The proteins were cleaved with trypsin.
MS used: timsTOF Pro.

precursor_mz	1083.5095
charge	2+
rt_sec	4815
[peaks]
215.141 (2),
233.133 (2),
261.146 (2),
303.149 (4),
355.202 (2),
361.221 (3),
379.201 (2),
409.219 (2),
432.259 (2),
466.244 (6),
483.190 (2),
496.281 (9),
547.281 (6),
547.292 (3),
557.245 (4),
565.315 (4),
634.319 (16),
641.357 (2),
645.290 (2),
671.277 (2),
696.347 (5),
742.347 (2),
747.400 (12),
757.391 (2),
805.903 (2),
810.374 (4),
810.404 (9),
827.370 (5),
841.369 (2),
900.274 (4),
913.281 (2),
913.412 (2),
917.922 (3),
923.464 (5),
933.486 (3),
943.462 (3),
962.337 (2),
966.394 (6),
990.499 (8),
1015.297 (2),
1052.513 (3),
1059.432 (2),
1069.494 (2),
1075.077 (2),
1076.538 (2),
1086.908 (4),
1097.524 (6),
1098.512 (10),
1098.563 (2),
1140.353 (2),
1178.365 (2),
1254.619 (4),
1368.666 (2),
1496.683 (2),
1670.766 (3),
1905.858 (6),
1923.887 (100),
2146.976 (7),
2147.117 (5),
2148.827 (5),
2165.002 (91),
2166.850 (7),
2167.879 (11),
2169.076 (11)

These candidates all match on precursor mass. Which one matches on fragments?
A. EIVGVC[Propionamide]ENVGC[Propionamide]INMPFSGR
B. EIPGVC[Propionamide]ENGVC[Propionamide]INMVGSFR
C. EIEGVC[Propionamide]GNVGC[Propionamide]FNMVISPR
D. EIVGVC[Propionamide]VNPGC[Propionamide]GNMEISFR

Answer: B

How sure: 0.99
Assignments:
| m/z | ion |
|---|---|
| 409.219 | y3 |
| 466.244 | y4 |
| 565.315 | y5 |
| 696.347 | y6 |
| 810.404 | y7 |
| 923.464 | y8 |
| 1097.524 | y9 |
| 1496.683 | y13 |
| 1670.766 | y14 |
| 1923.887 | y17 |
| 496.281 | b5 |
| 913.412 | b8 |
| 1069.494 | b10 |
| 547.292 | y5-H2O |
| 827.370 | y14-NH3²⁺ |
| 1905.858 | y17-H2O |
| 379.201 | b4-H2O |
| 215.141 | a2 |